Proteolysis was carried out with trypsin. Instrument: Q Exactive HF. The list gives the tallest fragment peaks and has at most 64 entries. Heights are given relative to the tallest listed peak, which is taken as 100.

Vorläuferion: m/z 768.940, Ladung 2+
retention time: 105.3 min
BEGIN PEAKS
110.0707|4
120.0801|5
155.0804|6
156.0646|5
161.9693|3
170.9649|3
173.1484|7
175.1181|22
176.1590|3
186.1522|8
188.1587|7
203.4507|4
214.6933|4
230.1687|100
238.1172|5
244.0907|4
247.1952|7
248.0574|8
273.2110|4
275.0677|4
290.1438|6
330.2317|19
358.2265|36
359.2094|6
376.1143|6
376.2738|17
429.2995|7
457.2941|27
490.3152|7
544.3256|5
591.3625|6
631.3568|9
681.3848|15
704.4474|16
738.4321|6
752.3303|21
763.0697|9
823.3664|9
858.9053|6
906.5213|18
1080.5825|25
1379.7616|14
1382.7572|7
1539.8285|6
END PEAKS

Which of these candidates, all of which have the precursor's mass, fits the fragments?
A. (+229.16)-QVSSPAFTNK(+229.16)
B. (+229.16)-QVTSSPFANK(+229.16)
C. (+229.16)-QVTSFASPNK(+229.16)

Answer A: (+229.16)-QVSSPAFTNK(+229.16). How many b and y ions does each candidate match? 10 for A, 5 for B and 5 for C.

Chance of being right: 99%
Peak assignments: 230.1687 is tag ion, 358.2265 is b1+, 457.2941 is b2+, 1080.5825 is y8+, 330.2317 is a1+, 906.5213 is y6+, 376.2738 is y1+, 631.3568 is b4+, 429.2995 is a2+, 490.3152 is y2+, 738.4321 is y4+, 591.3625 is y3+, 544.3256 is b3+, 120.0801 is F immonium